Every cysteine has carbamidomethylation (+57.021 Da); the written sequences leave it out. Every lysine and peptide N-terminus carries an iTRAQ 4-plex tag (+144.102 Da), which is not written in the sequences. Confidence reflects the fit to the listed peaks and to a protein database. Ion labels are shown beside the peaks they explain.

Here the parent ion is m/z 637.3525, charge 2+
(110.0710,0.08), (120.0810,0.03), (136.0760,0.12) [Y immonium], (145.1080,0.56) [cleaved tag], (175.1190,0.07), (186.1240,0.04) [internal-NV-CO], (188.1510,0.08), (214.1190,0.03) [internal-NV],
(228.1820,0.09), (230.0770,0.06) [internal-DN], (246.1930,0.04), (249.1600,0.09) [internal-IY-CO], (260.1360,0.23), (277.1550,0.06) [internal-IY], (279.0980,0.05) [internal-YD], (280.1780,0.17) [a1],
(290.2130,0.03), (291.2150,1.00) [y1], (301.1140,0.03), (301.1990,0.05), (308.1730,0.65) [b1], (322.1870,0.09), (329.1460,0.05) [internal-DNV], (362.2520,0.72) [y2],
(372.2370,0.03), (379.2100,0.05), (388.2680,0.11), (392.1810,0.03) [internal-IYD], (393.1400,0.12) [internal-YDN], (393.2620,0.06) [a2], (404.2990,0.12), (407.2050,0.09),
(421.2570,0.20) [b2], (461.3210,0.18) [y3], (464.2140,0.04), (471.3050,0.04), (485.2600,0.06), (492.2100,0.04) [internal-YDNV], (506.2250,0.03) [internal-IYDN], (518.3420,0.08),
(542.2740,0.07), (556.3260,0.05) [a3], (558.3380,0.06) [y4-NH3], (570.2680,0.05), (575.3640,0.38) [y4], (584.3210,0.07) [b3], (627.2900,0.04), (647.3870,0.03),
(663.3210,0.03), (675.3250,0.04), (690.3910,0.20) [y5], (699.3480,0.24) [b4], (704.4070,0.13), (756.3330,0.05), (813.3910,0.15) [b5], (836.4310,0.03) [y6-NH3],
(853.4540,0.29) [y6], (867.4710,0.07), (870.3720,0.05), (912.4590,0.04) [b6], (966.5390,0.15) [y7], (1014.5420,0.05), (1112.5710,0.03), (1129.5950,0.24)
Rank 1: YIYDNVAK (confident, 99%)
Chemical formula: C54[13C]6H92N12[15N]2O16; From protein: Reticulocalbin-1 (Rcn1, Q05186); Location: 109-116

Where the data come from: The sample originates from Mus musculus. Sample conditions: material: sperm; itraq mix: Cmtm4 knockout and wild type. Protease: trypsin. What were the spectra measured on? Q Exactive.